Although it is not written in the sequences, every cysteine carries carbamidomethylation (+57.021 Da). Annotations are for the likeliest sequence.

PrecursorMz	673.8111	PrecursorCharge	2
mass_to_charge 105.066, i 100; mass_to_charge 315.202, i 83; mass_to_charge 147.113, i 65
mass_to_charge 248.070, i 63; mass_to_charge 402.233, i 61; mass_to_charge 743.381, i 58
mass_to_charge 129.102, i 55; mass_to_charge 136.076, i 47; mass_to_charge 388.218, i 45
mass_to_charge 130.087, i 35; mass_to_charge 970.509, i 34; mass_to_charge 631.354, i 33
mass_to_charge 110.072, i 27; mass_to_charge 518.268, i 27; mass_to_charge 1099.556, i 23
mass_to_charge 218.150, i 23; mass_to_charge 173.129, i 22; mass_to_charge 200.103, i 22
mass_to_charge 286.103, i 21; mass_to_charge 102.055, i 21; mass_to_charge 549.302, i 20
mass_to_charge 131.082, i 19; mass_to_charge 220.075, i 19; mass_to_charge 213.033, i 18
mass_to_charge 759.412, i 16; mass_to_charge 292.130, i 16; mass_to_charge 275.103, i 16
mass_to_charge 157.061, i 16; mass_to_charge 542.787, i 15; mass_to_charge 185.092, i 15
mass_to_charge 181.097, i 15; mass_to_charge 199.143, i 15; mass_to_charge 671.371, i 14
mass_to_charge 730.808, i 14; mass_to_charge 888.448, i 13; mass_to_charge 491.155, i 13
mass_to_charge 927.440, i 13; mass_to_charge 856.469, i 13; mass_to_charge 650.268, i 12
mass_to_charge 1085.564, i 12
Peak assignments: imm(E) 102.055, imm(H) 110.072, y1-H2O 129.102, y1-NH3 130.087, y1 147.113, internal SP 185.092, y2 218.150, a2 220.075, b2 248.070, y3 315.202, y4 402.233, b4 491.155, y5 549.302, y7 743.381, y8 856.469, y9 970.509, y10 1099.556
Peptide: SCENLGHFSPAK - 0.99
PTMs: only the fixed ones | Calculated monoisotopic mass: 1345.6085 Da | Mass error: -0.6 ppm | Share of listed intensity explained: 54% | Order not shown by the fragments: S1-C2, G6-H7

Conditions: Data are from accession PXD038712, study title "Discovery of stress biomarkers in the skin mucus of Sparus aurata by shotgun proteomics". The sample derives from Sparus aurata. Sample details: material: skin mucus; treatment: hypoxia. Proteolysis: trypsin. MS/MS acquired on Q Exactive.